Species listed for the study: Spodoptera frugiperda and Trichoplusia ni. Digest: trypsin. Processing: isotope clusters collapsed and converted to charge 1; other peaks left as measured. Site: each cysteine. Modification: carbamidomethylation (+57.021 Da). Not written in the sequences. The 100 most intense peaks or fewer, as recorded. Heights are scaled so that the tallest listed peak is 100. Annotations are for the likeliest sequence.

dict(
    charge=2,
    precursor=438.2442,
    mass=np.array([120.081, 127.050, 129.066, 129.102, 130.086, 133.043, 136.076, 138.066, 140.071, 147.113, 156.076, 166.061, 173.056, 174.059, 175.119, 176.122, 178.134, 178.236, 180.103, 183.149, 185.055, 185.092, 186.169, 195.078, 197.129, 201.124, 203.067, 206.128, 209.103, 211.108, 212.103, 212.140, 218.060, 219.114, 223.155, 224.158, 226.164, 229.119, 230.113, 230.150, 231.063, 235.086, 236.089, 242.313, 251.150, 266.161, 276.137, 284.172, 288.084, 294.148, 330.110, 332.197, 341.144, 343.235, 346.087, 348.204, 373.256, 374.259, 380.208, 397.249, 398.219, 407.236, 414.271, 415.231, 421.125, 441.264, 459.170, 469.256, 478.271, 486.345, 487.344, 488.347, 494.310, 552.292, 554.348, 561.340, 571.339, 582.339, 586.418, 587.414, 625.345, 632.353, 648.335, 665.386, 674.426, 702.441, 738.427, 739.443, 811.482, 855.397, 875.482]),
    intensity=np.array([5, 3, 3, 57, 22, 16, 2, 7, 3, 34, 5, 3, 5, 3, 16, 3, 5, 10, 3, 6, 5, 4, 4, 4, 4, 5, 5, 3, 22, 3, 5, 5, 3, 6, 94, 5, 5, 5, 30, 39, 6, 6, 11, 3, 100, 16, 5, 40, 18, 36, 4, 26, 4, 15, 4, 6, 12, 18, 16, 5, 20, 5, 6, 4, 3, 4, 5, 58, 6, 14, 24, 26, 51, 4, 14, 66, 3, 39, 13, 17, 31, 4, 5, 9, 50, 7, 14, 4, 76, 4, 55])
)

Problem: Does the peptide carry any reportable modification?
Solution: Yes. To report: oxidation on M6.

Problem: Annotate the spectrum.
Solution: y1 = 147.113, y2 = 294.148, y3 = 407.236, y4 = 478.271, y5 = 625.345, y6 = 738.427, b2 = 251.150, b3 = 398.219, b4 = 469.256, b5 = 582.339, y1-H2O = 129.102, y1-NH3 = 130.086, y2-CH4SO = 230.150, y2-H2O = 276.137, y3-CH4SO = 343.235, y4-CH4SO = 414.271, y5-CH4SO = 561.340, y6-CH4SO = 674.426, b3-H2O = 380.208, a2 = 223.155, a4 = 441.264, a5 = 554.348, p = 875.482, int(LFA) = 332.197, Imm-F = 120.081, a2 isotope = 224.158

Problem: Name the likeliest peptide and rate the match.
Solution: HLFALM[Oxidation]K
ID confidence: 99%